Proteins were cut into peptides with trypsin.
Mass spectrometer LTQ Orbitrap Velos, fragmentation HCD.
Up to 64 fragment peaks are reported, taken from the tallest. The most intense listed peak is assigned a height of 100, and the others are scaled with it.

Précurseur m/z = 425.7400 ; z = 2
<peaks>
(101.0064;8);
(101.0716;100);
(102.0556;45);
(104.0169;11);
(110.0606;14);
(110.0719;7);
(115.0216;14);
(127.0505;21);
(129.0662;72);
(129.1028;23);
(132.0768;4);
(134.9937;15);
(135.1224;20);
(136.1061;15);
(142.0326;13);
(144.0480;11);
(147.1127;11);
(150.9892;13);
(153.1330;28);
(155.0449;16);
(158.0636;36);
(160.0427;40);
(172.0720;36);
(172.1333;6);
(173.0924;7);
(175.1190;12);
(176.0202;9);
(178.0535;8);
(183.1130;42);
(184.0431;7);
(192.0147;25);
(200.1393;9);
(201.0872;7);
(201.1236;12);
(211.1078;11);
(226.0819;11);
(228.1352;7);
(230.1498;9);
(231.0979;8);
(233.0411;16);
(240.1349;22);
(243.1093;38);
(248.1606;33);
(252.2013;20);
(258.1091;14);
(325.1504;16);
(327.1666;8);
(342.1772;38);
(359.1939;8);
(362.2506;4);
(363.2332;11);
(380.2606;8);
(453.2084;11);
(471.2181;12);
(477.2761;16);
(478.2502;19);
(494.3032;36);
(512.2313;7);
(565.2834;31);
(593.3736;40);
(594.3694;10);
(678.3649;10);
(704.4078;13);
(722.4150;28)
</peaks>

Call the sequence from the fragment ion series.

Precursor m/z 425.7400, charge 2+, neutral mass 849.465 Da.

The y series goes from the C-terminus, and its starting value is water plus a proton (19.018):
y1 153.1330: +134.1152 = K(+6.02)
y2 252.2013: +99.0683 = V
y3 380.2606: +128.0593 = Q
y4 494.3032: +114.0426 = N
y5 593.3736: +99.0704 = V
y6 722.4150: +129.0414 = E
Interval from the last y ion to the full peptide (MH+): 128.06 = a gap, perhaps Q, or A + G

b series, read from the N-terminus, starting from a proton (1.007):
b ion 129.0662: +128.0589 = a gap, perhaps Q, or A + G
b ion 258.1091: +129.0429 = E
b ion 471.2181: +213.1090 = a gap, perhaps G + R, or N + V
Last b -> MH+ - H2O (whole peptide): 361.24 = a gap, left open

Sequence with mass gaps: [128.0589]EVNQVK(+6.02).

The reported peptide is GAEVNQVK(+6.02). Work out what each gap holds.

128.0589 Da is GA, whose residues add up to 128.059.
Peptide mass: 849.465 Da (calculated).

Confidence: 99%
Ion assignments: 153.1330 y(1), 252.2013 y(2), 380.2606 y(3), 494.3032 y(4), 593.3736 y(5), 722.4150 y(6), 129.0662 b(2), 258.1091 b(3), 471.2181 b(5), 135.1224 y(1)-H2O, 136.1061 y(1)-NH3, 362.2506 y(3)-H2O, 363.2332 y(3)-NH3, 477.2761 y(4)-NH3, 704.4078 y(6)-H2O, 453.2084 b(5)-H2O, 101.0716 a(2), 342.1772 internal VNQ, 102.0556 immonium E